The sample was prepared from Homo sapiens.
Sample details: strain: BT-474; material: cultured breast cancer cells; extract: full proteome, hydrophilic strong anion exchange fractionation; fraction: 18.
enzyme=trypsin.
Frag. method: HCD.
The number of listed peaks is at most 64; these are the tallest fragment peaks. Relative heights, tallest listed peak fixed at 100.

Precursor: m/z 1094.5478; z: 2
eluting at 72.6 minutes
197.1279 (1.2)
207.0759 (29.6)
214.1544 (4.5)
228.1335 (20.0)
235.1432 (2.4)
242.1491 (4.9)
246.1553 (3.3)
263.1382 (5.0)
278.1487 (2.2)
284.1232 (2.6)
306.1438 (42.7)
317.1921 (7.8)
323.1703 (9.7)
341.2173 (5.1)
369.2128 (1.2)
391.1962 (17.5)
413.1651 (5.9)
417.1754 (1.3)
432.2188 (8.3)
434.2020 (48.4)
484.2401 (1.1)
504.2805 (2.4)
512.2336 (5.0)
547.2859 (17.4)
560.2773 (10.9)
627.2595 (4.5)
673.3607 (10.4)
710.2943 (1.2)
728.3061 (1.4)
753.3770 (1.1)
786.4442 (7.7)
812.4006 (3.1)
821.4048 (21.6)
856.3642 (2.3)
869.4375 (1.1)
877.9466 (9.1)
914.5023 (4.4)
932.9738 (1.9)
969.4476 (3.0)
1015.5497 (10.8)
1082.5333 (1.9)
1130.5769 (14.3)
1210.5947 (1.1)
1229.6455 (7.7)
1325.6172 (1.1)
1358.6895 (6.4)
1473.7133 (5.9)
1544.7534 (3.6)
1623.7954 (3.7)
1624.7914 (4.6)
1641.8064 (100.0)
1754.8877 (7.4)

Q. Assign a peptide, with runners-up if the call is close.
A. [+43.0058]-YVQLPADEVDTQLLQDAAR
P(correct): 0.99

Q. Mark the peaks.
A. 1641.8064 y15 | 434.2020 b3 | 306.1438 b2 | 207.0759 b1 | 821.4048 y15^2 | 228.1335 internal VQ | 547.2859 b4 | 1130.5769 y10 | 560.2773 y5 | 1015.5497 y9 | 673.3607 y6 | 877.9466 y16^2 | 432.2188 y4 | 317.1921 y3 | 1229.6455 y11 | 786.4442 y7 | 1754.8877 y16 | 1358.6895 y12 | 1473.7133 y13 | 413.1651 internal PADE | 341.2173 internal VQL | 512.2336 internal PADEV | 242.1491 internal QL | 1624.7914 y15-H2O 13C | 214.1544 internal QL-CO | 627.2595 internal PADEVD | 914.5023 y8 | 1623.7954 y15-H2O | 1544.7534 y14 | 246.1553 y2 | 284.1232 internal PAD | 278.1487 a2 | 932.9738 y17-H2O^2 | 417.1754 b3-NH3 | 869.4375 y16-NH3^2

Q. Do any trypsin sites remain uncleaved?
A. No site was missed.

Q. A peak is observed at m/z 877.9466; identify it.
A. m/z 877.9466 is assigned as y16^2, that is, the last 16 residues (LPADEVDTQLLQDAAR), charge 2+.

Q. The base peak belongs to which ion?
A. What appears at m/z 1641.8064 is y15, namely the last 15 residues (PADEVDTQLLQDAAR), charge 1+.